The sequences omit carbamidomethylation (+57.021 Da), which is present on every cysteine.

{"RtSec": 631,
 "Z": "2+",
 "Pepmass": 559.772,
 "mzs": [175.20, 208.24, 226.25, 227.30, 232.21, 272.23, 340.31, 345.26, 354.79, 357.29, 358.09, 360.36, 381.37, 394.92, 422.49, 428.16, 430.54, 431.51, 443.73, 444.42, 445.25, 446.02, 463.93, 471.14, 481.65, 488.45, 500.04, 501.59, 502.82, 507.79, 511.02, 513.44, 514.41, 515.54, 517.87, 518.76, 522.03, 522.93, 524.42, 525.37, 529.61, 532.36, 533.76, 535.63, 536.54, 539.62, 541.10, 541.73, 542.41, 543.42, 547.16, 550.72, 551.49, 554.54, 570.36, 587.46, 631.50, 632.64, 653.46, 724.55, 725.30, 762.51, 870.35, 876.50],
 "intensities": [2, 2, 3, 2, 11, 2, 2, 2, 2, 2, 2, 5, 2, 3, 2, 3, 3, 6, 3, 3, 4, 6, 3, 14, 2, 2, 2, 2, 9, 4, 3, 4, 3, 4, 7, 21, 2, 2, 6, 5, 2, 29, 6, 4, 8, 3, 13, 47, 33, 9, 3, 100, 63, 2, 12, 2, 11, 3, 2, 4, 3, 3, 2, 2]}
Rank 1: QNNMVTAQGR
Confidence: almost certain
Lower-ranked matches: nothing close
Monoisotopic mass: 1117.5298 Da
Explained intensity: 40%
Cleavages seen: 8 of 9
Neutral mass: 1117.529 Da
Order taken from the database: Q1-N2
Explained peaks:
m/z 175.20: y1
m/z 232.21: y2
m/z 360.36: y3
m/z 431.51: y4
m/z 532.36: y5
m/z 631.50: y6
m/z 762.51: y7
m/z 876.50: y8
m/z 357.29: b3
m/z 488.45: b4
m/z 587.46: b5
m/z 226.25: b2-NH3
m/z 340.31: b3-NH3
m/z 471.14: b4-NH3
m/z 570.36: b5-NH3
m/z 550.72: p-H2O++
m/z 632.64: y6 isotope

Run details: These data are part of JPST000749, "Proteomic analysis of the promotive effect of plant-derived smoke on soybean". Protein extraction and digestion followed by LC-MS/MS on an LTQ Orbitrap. Sample conditions: organism: Glycine max (soybean). The enzyme used for digestion was trypsin. The measurements were made on LTQ Orbitrap. Fragment m/z values are accurate only to about 0.5.